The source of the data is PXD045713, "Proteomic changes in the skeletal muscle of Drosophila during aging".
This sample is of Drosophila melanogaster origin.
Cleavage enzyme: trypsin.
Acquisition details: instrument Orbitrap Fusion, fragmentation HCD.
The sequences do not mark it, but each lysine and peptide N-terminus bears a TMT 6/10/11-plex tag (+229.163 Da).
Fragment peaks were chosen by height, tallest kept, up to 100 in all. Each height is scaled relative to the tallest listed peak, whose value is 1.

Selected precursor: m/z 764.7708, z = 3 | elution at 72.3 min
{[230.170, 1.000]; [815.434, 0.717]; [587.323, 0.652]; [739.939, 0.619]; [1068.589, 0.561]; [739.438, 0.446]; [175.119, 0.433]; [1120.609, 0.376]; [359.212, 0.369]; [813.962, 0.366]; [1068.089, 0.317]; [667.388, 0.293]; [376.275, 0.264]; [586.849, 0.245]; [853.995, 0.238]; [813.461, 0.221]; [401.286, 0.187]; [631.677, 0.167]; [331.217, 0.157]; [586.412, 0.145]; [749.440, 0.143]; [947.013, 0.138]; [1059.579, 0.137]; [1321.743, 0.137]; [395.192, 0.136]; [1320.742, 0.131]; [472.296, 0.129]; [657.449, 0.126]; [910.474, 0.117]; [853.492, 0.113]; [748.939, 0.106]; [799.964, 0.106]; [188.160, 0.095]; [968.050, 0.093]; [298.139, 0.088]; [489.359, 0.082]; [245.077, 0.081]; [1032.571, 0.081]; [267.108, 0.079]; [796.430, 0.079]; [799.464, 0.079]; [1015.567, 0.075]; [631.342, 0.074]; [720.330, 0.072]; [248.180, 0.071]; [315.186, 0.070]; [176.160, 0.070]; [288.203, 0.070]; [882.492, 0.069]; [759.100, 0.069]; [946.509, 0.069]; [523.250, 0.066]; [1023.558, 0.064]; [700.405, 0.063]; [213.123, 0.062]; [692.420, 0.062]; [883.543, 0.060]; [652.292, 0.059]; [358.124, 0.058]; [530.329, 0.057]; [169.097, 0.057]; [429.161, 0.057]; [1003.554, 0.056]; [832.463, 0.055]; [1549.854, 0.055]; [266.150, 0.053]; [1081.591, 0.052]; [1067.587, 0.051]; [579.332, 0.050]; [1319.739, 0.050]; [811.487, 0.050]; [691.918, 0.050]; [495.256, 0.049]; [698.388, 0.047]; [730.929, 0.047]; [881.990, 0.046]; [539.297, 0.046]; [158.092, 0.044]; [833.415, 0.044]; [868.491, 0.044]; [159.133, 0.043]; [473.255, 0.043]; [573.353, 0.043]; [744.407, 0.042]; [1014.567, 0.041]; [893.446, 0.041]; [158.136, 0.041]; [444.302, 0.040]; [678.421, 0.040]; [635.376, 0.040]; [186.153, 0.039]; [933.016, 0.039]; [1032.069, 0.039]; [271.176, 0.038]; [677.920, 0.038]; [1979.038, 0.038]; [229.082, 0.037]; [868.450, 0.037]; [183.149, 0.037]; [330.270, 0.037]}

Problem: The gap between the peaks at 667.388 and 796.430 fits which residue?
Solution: The observed gap, 129.042, agrees with the residue mass of glutamate (E), 129.043.

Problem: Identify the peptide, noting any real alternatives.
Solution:
1) ELDLDKPLNEHELIR (confident, 99%)

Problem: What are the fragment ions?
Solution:
mz,ion
175.119,y1+
288.203,y2+
401.286,y3+
530.329,y4+
667.388,y5+
796.430,y6+
910.474,y7+
1023.558,y8+
1120.609,y9+
739.438,y10++
853.492,y12++
359.212,b1+
472.296,b2+
587.323,b3+
700.405,b4+
815.434,b5+
586.849,b6++
635.376,b7++
691.918,b8++
748.939,b9++
813.461,b10++
881.990,b11++
946.509,b12++
158.092,y1-NH3+
271.176,y2-NH3+
893.446,y7-NH3+
730.929,y10-NH3++
739.939,b9-H2O++
331.217,a1+
444.302,a2+
759.100,precursor-NH3+++
267.108,EH internal
720.330,PLNEHE internal
230.170,whole tag
692.420,b8++ 13C
749.440,b9++ 13C
813.962,b10++ 13C
882.492,b11++ 13C
947.013,b12++ 13C

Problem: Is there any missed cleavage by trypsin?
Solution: None present.

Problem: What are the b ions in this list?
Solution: b1, b2, b3, b4, b5, b6, b7, b8, b9, b10, b11 and b12.

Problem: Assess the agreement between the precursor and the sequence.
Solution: The calculated m/z is 764.7703, so the error is +0.6 ppm.